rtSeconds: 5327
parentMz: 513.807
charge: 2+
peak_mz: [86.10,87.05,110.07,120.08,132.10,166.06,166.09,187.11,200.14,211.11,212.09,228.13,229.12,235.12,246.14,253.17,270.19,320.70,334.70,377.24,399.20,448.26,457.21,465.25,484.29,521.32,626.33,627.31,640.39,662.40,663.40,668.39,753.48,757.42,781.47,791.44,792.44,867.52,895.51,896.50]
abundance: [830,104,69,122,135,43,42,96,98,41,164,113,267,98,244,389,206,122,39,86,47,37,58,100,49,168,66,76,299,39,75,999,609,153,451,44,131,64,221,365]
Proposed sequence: IRPPGFINL
ID confidence: firm
PTMs: none | Formula: C49H79N13O11 | Calculated mass: 1025.6022 Da | Precursor neutral mass: 1025.599 Da | Peptide ends: one end was not made by the enzyme
Peak identities: 668.39 (b6); 86.10 (L/I immonium); 753.48 (a7); 781.47 (b7); 253.17 (b2-NH3); 896.50 (y8-NH3); 640.39 (a6); 229.12 (y2-NH3); 246.14 (y2); 895.51 (b8); 270.19 (b2); 521.32 (b5); 757.42 (y7); 132.10 (y1); 120.08 (F immonium); 228.13 (y2-H2O); 87.05 (N immonium); 626.33 (internal PPGFIN); 867.52 (a8); 399.20 (internal PPGF); 334.70 (b6^2); 448.26 (b8^2)

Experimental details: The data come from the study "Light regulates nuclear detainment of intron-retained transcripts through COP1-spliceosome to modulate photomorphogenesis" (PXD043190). The sample derives from Arabidopsis thaliana. Sample details: genotype: DCS2 overexpression (YFP tag); treatment: immunoprecipitation bait DCS2 (YFP tag). Proteolysis: trypsin. MS/MS on Orbitrap Fusion, fragmentation by HCD.